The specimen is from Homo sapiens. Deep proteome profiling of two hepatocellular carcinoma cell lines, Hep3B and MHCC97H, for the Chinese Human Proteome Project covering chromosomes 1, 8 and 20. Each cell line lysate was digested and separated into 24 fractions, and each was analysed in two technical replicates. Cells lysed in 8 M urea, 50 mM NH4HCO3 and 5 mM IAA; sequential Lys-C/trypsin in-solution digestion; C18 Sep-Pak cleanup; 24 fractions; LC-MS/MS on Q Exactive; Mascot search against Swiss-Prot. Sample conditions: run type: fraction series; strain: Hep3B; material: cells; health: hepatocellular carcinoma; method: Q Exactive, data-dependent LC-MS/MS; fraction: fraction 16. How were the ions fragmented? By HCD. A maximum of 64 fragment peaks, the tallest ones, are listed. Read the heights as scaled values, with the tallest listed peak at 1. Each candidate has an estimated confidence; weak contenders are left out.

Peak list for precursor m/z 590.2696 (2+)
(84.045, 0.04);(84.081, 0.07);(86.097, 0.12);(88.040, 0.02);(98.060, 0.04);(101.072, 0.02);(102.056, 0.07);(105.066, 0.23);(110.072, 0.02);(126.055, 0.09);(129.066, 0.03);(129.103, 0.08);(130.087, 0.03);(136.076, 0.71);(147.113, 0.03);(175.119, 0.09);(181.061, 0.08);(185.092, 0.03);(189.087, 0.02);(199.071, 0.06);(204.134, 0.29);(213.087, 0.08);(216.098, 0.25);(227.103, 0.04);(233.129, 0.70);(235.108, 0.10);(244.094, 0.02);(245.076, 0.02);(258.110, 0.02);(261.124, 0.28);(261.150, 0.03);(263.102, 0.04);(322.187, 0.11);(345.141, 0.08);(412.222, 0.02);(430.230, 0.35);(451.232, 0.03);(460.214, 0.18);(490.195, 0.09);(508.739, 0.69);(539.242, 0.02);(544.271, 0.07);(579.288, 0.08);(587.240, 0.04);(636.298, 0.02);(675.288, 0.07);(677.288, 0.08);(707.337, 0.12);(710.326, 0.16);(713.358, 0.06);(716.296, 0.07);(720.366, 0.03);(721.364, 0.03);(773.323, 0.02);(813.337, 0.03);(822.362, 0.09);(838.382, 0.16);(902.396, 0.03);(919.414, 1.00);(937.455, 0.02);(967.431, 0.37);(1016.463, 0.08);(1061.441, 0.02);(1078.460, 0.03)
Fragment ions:
y8: 919.41
immonium Y: 136.08
a2: 233.13
y9²⁺: 508.74
y4: 430.23
y2: 204.13
b2: 261.12
y8²⁺: 460.21
y6: 707.34
int PDYN: 490.20
y7: 822.36
y1-H2O: 129.10
int PD: 213.09
y9: 1016.46
immonium E: 102.06
immonium K-NH3: 84.08
y5: 544.27
int PE: 227.10
immonium E-H2O: 84.05
y1: 147.11
int PD-CO: 185.09
y1-NH3: 130.09
y8-NH3: 902.40
y4-H2O: 412.22
immonium D: 88.04
Rank 1: YPPDYNPEGK, 0.99
Mods: none; Molecular formula: C54H74N12O18; Error: +0.2 ppm; Explained intensity: 65%; Bond coverage: 8 of 9; Source protein: X-ray repair cross-complementing protein 6 (XRCC6, P12956); Protein's organism: Homo sapiens; Measured neutral mass: 1178.525 Da; Order not shown by the fragments: P7-E8